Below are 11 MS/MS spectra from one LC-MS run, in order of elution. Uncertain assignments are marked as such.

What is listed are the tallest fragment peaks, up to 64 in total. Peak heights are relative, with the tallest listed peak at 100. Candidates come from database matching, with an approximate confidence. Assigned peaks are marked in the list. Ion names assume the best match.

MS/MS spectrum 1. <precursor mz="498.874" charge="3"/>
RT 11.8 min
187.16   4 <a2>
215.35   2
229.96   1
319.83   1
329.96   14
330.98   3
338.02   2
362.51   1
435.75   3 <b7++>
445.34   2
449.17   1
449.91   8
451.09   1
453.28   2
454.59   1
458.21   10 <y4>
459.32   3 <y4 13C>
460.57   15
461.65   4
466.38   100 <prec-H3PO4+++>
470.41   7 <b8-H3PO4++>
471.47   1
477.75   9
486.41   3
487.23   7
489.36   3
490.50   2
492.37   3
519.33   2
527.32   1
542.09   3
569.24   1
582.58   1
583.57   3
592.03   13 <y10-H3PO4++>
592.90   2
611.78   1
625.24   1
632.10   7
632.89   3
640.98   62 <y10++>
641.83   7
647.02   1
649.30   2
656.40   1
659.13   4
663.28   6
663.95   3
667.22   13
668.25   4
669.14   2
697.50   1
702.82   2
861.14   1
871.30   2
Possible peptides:
1. TINHQM(+15.99)ES(+79.97)PGER 99%
Elemental formula: C56H92N19O25PS | Cleavages seen: 3 of 11 | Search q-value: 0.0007 | Residues whose order the peaks leave open: T1-I2, N3-E7, P9-R12

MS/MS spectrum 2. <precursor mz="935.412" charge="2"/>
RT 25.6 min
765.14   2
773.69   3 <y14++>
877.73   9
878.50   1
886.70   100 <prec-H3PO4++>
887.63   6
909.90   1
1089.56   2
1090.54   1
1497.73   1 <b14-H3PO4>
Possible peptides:
1. (+42.01)-S(+79.97)DQEAKPSTEDLGDKK 85%
2. something unlisted 15%
Elemental formula: C73H121N20O35P | Cleavages seen: 1 of 15 | Residues whose order the peaks leave open: S1-D2, Q3-K16

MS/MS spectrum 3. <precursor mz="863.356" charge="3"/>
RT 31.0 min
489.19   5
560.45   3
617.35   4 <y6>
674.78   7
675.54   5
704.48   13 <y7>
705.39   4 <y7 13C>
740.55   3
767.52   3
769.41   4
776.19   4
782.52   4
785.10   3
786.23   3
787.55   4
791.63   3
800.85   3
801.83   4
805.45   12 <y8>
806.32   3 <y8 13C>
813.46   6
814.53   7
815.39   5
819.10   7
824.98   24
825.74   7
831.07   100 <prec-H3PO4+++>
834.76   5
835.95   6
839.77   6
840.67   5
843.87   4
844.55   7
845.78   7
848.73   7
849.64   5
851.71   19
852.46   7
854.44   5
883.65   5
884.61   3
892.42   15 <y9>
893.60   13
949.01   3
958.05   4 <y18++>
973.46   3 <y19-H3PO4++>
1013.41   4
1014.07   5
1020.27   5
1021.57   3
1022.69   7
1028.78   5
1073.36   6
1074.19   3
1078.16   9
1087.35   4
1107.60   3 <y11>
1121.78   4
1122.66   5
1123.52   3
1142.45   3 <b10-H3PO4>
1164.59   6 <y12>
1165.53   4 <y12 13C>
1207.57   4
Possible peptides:
1. ANC(+57.02)AQEENRS(+79.97)PSGSQSTSGAWGAR 90%
2. ANC(+57.02)AQEENRSPS(+79.97)GSQSTSGAWGAR 5%
Too few site-determining ions to place the modification firmly.
Elemental formula: C98H155N36O43PS | Cleavages seen: 7 of 23 | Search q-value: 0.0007 | Residues whose order the peaks leave open: A1-E6, E7-S12, S14-Q15, G19-R24

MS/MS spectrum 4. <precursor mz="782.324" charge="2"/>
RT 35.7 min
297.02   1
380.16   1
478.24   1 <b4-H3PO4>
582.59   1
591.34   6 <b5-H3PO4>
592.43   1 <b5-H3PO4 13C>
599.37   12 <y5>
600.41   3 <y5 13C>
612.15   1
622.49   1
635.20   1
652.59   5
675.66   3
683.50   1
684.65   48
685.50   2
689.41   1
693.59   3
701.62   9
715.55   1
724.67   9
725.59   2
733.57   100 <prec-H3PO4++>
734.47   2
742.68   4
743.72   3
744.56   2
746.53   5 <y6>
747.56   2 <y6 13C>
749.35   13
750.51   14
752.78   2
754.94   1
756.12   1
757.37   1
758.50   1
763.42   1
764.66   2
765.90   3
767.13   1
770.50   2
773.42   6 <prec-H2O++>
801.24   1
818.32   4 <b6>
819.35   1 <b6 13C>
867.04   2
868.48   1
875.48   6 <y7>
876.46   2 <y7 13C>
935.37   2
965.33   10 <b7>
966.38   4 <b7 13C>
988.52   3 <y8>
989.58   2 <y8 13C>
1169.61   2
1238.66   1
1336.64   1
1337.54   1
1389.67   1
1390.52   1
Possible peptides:
1. RAS(+79.97)T(+79.97)IEM(+15.99)PQQAR 99%
Elemental formula: C56H100N20O26P2S | Cleavages seen: 4 of 11 | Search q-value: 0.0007 | Residues whose order the peaks leave open: R1-T4, P8-R12

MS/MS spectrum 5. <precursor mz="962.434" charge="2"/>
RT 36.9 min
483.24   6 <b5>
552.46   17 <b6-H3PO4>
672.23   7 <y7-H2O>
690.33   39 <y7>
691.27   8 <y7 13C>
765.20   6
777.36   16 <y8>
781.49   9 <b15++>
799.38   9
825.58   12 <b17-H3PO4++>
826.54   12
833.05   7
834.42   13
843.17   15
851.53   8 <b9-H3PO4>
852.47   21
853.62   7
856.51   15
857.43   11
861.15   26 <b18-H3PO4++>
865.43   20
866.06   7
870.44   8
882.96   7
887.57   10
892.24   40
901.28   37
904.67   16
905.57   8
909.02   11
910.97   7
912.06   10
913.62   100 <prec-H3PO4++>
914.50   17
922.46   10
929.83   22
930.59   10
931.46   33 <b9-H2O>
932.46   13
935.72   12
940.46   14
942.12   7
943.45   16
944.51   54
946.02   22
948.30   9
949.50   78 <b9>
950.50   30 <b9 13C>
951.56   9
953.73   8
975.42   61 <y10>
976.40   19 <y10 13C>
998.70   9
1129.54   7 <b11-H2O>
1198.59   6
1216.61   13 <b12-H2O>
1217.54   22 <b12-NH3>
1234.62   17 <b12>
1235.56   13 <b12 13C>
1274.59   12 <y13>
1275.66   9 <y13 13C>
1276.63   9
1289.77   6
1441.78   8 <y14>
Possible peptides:
1. KPASVS(+79.97)PTTPTSPTEGEAS 85%
2. KPAS(+79.97)VSPTTPTSPTEGEAS 10%
Too few site-determining ions to place the modification firmly.
Elemental formula: C77H127N20O35P | Cleavages seen: 6 of 18 | Residues whose order the peaks leave open: K1-V5, P7-T9, P10-T11, P13-E15, G16-S19

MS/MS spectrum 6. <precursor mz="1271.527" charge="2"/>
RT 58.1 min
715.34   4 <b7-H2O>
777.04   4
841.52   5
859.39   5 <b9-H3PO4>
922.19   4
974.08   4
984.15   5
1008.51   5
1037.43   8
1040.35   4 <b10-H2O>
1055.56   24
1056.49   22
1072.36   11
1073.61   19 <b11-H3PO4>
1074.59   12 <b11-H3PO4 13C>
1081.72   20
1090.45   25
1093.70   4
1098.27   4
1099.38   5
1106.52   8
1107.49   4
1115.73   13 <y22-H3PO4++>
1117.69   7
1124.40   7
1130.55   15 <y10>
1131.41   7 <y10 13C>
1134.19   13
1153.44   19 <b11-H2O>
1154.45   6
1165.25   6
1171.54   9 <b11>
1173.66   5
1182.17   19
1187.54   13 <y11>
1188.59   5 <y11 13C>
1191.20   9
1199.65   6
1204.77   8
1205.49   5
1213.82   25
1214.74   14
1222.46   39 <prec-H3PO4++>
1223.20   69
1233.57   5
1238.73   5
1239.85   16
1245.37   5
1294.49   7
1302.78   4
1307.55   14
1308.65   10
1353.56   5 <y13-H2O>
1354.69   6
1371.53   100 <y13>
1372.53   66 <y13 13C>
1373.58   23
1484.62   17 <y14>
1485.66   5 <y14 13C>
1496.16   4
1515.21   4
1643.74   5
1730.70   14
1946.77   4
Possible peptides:
1. TLSQSSES(+79.97)GTLPSGPPGHTM(+15.99)EVSC(+57.02) 35%
2. TLSQSS(+79.97)ESGTLPSGPPGHTM(+15.99)EVSC(+57.02) 20%
3. TLSQS(+79.97)SESGTLPSGPPGHTM(+15.99)EVSC(+57.02) 10%
4. TLS(+79.97)QSSESGTLPSGPPGHTM(+15.99)EVSC(+57.02) 5%
5. something unlisted 30%
Too few site-determining ions to place the modification firmly.

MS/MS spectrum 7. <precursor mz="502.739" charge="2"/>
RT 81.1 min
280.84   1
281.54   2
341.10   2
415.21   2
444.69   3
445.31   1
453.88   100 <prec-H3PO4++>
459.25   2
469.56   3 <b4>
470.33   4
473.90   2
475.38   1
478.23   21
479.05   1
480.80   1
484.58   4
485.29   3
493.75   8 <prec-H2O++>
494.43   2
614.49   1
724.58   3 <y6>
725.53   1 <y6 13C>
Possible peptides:
1. S(+79.97)LSTELFK 35%
2. S(+79.97)LSTEIFK 35%
3. SLS(+79.97)TELFK 5%
4. something unlisted 25%

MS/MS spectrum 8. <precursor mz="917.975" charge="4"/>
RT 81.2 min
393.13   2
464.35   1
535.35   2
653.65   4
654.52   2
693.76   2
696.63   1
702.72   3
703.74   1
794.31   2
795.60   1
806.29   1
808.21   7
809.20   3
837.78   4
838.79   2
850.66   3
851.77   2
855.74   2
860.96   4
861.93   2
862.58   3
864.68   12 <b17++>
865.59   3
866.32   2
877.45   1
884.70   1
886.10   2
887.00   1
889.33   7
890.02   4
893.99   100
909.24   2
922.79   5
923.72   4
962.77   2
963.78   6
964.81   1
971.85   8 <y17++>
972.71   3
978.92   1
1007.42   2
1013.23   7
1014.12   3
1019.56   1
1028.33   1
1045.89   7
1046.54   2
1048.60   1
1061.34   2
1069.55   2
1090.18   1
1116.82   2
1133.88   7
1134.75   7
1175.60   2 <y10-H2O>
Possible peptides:
1. (-17.03)-QLPAAAPDKTEVTGDHIPTPQDLPQRKPSLVAS(+79.97)K 40%
2. (-17.03)-QLPAAAPDKTEVTGDHIPTPQDLPQRKPS(+79.97)LVASK 35%
3. (-17.03)-QLPAAAPDKTEVTGDHIPT(+79.97)PQDLPQRKPSLVASK 10%
Too few site-determining ions to place the modification firmly.

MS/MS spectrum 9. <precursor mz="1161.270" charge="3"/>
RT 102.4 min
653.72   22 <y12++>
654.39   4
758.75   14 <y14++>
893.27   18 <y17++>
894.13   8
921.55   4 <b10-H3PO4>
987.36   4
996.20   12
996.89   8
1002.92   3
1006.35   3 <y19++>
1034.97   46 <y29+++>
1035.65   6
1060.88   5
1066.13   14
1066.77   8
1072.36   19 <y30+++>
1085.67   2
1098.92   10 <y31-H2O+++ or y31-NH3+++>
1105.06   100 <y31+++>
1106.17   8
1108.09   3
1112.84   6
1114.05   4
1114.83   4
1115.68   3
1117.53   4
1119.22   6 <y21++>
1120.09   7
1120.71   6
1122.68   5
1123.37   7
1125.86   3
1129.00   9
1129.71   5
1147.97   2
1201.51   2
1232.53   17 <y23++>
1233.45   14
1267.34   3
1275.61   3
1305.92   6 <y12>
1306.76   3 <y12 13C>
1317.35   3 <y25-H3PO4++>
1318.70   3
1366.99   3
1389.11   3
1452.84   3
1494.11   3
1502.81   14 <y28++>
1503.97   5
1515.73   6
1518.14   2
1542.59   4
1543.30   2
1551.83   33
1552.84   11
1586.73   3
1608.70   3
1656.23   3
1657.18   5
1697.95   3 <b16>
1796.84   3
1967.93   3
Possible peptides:
1. GIPLPTGDTS(+79.97)PEPELLPGDPLPPPKEVINGNIK 50%
2. GIPLPTGDT(+79.97)SPEPELLPGDPLPPPKEVINGNIK 25%
3. GIPLPT(+79.97)GDTSPEPELLPGDPLPPPKEVINGNIK 15%
Too few site-determining ions to place the modification firmly.

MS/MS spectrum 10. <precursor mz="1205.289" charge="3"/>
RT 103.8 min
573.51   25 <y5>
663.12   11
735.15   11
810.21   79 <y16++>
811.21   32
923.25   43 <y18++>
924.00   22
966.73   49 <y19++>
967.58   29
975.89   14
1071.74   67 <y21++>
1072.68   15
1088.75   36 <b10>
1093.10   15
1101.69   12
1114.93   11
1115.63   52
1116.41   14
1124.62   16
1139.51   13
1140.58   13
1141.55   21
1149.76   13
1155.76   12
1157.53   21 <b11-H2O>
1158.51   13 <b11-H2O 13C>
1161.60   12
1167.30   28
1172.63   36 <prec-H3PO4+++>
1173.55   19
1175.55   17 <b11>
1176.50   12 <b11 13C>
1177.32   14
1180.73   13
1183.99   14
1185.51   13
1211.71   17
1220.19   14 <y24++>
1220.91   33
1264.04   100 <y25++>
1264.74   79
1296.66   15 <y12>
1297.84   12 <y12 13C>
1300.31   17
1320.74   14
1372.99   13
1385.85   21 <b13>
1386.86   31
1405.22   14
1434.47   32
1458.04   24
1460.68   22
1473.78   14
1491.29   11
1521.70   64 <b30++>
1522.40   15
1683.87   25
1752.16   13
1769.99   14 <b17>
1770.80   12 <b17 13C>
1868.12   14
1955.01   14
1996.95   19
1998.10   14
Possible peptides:
1. SPS(+79.97)PGELQVLSPLSPLSPEPPGAPVSQALQPTSLR 45%
2. S(+79.97)PSPGELQVLSPLSPLSPEPPGAPVSQALQPTSLR 45%
Too few site-determining ions to place the modification firmly.

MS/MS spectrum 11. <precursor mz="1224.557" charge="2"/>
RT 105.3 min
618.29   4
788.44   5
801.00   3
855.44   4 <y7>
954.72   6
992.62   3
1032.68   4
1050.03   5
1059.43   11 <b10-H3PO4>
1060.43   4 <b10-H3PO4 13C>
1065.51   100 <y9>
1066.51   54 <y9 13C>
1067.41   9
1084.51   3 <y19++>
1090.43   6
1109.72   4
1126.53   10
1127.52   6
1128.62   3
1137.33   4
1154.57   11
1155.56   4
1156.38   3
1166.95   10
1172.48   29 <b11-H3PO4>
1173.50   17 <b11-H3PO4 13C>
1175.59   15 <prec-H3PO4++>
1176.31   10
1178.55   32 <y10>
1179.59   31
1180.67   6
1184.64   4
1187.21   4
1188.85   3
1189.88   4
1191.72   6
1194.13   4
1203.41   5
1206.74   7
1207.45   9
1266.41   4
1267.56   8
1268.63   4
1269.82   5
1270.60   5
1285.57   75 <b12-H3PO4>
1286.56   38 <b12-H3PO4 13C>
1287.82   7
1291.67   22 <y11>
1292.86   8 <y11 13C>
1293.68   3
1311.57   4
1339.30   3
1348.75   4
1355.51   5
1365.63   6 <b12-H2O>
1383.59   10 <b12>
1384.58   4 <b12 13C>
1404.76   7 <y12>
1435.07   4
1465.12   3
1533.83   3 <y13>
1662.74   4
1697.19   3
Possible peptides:
1. S(+79.97)LGDMSDEELLLPIDDYLAMK 85%
2. something unlisted 15%
Elemental formula: C103H167N22O40PS2 | Cleavages seen: 7 of 20 | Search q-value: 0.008 | Residues whose order the peaks leave open: S1-L2, G3-E8, P13-I14, D15-K21

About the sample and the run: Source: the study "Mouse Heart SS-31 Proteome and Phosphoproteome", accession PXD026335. The sample was sourced from Mus musculus. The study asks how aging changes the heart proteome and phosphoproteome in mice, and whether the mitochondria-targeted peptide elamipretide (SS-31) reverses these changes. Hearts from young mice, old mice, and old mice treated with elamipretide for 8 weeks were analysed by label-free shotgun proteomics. Hearts ground in liquid nitrogen, lysed in 8 M urea, reduced, alkylated and trypsin-digested, then desalted on tC18. Phosphopeptides enriched by Fe-IMAC; nanoLC C18 90 min gradient on an Orbitrap Velos, top-20 CID data-dependent acquisition. Sample conditions: material: heart; extract: phosphopeptide enrichment (Fe-IMAC); method: LTQ Orbitrap Velos, CID ion trap MS/MS. Cleavage enzyme: trypsin. Fragment ions were generated by CID. Fragment tolerance: 0.5 m/z.